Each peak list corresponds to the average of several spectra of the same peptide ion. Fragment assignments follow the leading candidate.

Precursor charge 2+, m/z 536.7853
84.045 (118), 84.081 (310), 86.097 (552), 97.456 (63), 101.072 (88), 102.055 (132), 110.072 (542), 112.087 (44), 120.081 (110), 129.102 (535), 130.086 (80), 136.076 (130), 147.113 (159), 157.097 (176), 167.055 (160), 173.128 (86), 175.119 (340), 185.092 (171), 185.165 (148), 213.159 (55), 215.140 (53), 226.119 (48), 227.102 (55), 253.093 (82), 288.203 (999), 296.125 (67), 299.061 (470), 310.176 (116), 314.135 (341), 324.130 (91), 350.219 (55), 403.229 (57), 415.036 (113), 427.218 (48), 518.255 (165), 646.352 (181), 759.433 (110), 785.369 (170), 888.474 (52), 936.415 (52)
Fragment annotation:
  175.119 y1 +R
  288.203 y2 +I
  403.229 y3 +D
  518.255 y4 +N(+0.98)
  646.352 y5 +K
  759.433 y6 +I
  888.474 y7 +E
  185.092 b2 +SP
  314.135 b3 +E
  427.218 b4 +I
  785.369 b7 +KN(+0.98)D
  296.125 b3-H2O
  157.097 a2
  227.102 internal PE
  84.045 E-H2O immonium
  84.081 K-NH3 immonium
  86.097 L/I immonium
  102.055 E immonium
  112.087 R-NH3 immonium
Suggested sequence: SPEIKN(+0.98)DIR
Estimated confidence: 0.99
Next best: none found
Modifications: deamidation on N6
Formula: C45H77N13O17
Calculated monoisotopic mass: 1071.5560 Da
Matched intensity: 56%
Residues the ladder does not order: S1-P2

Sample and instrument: Species: Escherichia coli. How were the ions fragmented? By HCD.